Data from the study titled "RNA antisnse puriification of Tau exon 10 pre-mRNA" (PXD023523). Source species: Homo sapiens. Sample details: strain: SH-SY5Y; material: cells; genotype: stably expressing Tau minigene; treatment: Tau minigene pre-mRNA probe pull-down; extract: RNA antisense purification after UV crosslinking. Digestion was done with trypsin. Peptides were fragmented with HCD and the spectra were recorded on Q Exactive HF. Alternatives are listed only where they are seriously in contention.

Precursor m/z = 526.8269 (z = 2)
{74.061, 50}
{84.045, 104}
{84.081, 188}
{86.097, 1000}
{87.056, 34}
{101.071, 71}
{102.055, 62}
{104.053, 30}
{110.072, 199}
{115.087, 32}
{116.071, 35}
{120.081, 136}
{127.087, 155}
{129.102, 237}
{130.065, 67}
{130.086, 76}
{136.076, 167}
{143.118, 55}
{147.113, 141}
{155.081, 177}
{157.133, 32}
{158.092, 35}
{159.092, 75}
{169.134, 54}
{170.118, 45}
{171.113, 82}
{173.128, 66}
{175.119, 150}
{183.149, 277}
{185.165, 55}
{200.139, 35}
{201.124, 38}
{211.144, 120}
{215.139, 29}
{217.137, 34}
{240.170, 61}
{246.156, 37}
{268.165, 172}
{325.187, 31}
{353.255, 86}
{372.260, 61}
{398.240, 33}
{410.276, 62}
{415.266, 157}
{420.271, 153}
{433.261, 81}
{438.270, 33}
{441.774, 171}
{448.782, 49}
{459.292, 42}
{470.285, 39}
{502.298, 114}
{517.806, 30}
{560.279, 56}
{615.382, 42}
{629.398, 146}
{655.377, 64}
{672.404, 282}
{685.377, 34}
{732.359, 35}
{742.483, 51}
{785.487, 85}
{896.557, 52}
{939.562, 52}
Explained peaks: imm. K-NH3 (84.08), imm. L/I (86.10), int. GP-CO (127.09), y1-H2O (129.10), y1-NH3 (130.09), a2 (143.12), y1 (147.11), int. GP (155.08), b2 (171.11), int. LS-CO (173.13), int. PL-CO (183.15), int. LS (201.12), int. PL (211.14), a3 (240.17), b3 (268.17), int. GPLG (325.19), y3-NH3 (398.24), a5 (410.28), y3 (415.27), y8-NH3^2 (433.26), b5 (438.27), y8^2 (441.77), y9^2 (470.29), y4 (502.30), y5 (615.38), y6-NH3 (655.38), y6 (672.40), y7 (785.49), y9 (939.56)
Proposed peptides:
1) IGPLGLSPK[+43.0058]K (0.85)
2) other (0.15)
Modified residues: carbamylation on K9
Chemical formula: C48H85N13O13
Calculated monoisotopic mass: 1051.6390 Da
Error: +0.3 ppm
Bonds covered: 8 of 9
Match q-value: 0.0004
From protein: Large ribosomal subunit protein uL11 (RPL12, P30050)
Residues: 32-41
Taxon: Homo sapiens
Order not fixed by the main ion series: P8-K9